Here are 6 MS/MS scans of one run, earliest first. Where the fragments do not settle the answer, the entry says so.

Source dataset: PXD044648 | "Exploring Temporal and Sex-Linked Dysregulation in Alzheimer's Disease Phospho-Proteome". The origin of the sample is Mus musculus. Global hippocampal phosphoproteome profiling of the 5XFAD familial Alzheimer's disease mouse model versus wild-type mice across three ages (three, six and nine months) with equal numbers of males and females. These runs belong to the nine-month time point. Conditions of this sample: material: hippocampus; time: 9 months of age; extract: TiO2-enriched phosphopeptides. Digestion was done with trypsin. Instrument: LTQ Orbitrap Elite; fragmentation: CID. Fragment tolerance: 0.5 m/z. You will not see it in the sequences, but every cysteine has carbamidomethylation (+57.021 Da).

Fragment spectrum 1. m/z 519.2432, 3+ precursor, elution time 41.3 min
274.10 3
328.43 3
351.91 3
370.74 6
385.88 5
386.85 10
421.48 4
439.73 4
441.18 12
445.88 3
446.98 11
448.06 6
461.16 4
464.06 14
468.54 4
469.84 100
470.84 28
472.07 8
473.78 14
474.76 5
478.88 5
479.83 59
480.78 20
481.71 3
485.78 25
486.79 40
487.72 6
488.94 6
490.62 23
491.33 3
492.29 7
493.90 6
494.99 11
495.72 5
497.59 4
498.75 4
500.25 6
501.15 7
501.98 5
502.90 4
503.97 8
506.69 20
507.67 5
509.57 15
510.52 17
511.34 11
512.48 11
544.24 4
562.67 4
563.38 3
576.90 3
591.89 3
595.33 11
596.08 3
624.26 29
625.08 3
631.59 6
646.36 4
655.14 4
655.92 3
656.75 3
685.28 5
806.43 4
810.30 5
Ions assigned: none made
First choice: unidentified
Measured neutral mass: 1554.708 Da

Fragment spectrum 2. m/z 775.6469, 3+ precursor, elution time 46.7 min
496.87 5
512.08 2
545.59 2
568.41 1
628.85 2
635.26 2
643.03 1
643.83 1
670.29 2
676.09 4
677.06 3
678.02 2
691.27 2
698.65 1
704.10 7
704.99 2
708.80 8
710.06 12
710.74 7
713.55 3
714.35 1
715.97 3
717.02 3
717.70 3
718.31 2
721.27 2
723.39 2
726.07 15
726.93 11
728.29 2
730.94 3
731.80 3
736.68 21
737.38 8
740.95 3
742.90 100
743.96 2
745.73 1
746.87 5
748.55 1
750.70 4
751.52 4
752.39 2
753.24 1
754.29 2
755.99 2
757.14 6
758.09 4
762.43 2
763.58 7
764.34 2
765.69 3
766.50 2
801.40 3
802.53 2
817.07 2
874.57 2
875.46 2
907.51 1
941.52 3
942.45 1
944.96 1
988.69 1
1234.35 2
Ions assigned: none made
First choice: none found
Measured neutral mass: 2323.919 Da

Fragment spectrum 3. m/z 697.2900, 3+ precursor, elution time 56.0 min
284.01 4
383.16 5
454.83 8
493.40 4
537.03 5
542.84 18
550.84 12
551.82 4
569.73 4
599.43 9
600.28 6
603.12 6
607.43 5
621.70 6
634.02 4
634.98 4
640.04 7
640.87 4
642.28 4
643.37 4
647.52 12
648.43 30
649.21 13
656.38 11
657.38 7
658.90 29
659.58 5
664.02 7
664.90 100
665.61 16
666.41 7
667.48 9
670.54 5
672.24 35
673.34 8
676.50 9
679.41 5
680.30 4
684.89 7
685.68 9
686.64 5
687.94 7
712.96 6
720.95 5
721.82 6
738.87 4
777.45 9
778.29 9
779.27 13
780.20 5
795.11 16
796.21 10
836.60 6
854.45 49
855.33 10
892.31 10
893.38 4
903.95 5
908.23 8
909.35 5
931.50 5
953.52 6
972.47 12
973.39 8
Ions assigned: none made
First choice: none found
Measured neutral mass: 2088.848 Da

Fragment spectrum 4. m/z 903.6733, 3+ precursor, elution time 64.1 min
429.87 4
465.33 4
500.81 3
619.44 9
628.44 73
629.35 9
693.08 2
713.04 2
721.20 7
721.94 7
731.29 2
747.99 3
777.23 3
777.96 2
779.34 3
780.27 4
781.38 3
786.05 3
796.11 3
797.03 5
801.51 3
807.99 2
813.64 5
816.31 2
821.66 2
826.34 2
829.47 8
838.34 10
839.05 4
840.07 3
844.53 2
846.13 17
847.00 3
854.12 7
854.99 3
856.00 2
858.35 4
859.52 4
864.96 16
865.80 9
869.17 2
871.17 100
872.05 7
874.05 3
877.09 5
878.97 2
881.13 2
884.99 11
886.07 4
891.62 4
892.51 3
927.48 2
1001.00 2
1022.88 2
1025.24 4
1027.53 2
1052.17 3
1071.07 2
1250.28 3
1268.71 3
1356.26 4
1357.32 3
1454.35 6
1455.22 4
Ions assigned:
y13-H2O^2: 619.44
y13^2: 628.44
y16^2: 786.05
y7: 801.51
b7-H3PO4: 826.34
y17^2: 829.47
y24^3 or b15-H2O^2: 846.13
y8: 858.35
precursor-H3PO4^3: 871.17
b20-H3PO4^2: 1022.88
b8: 1052.17
b10-H2O: 1250.28
y24^2: 1268.71
b12: 1454.35
b12 iso1: 1455.22
First choice: [Acetyl]-MDS[Phospho]DS[Phospho]GEQSEGEPGTAAGPHVFSSK
Probability correct: 75%
Lower-ranked matches: [Acetyl]-MDS[Phospho]DSGEQS[Phospho]EGEPGTAAGPHVFSSK, 5%; another sequence or form, 20%
The peaks do not settle the modification site.
Taxon: Mus musculus
Measured neutral mass: 2707.998 Da

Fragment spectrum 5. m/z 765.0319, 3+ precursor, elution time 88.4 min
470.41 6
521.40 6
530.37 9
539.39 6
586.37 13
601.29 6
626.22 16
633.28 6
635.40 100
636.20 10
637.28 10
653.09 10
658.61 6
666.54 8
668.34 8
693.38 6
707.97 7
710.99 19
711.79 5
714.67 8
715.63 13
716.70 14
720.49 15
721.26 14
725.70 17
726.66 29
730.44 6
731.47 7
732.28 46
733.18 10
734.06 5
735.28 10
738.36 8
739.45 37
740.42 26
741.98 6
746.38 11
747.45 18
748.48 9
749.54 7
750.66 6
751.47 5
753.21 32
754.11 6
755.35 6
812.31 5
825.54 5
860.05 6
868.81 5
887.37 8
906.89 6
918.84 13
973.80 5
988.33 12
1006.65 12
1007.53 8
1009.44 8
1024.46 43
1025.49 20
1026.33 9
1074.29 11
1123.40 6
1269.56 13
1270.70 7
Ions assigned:
y9^2: 530.37
y11-H3PO4^2: 586.37
b7-H2O or y11-H2O^2: 626.22
y5: 633.28
y11^2: 635.40
y13^2 or y6: 720.49
precursor-H3PO4^3: 732.28
b16-H3PO4^2: 738.36
b8-H2O: 739.45
y15^2: 825.54
y16^2: 868.81
y7: 887.37
y8: 988.33
b20^2 or y19-H2O^2: 1009.44
b11: 1024.46
b11 iso1: 1025.49
y11: 1269.56
y11 iso1: 1270.70
First choice: EAGALDSLPGIPLATS[Phospho]SEDLEK
Probability correct: 40%
Lower-ranked matches: EAGALDSLPGIPLATSS[Phospho]EDLEK, 40%; EAGALDSLPGIPLAT[Phospho]SSEDLEK, 10%
The peaks do not settle the modification site.
Taxon: Mus musculus
Measured neutral mass: 2292.074 Da

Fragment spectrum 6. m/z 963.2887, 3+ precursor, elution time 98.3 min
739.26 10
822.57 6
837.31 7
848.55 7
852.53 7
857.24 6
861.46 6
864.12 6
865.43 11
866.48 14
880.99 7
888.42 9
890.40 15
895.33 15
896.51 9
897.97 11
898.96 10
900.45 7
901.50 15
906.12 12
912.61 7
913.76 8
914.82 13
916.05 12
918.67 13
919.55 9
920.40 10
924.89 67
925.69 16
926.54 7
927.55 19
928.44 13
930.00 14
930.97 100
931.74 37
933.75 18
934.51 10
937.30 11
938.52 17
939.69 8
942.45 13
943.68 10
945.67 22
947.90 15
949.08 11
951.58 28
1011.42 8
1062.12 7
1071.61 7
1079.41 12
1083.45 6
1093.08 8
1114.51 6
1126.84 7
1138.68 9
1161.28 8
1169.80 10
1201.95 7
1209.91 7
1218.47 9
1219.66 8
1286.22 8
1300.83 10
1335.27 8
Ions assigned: none made
First choice: unknown
Measured neutral mass: 2886.844 Da